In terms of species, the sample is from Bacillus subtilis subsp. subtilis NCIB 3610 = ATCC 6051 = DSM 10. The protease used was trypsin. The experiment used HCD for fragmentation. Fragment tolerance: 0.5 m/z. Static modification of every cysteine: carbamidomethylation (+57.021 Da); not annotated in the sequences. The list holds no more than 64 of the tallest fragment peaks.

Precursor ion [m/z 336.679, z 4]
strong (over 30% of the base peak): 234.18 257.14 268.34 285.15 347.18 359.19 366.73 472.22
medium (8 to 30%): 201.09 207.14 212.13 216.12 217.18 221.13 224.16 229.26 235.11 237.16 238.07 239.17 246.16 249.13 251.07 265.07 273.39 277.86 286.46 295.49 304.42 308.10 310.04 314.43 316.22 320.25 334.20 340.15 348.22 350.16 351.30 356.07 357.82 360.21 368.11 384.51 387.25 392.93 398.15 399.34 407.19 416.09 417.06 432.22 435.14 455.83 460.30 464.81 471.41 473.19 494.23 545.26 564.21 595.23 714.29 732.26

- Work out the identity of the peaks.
  234.18 = y2; 347.18 = y3; 494.23 = y4; 595.23 = y5; 732.26 = y6; 366.73 = y6^2; 464.81 = y8^2; 257.14 = b4^2; 398.15 = b3-H2O; 251.07 = a2; 416.09 = b3 or y7^2

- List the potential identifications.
  MFHPVHTFISK
Confidence: 99%

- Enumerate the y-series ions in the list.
  y2, y3, y4, y5, y6 and y8.

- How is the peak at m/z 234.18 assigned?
  Ion y2 is the peak at m/z 234.18: the last 2 residues (SK), charge 1+.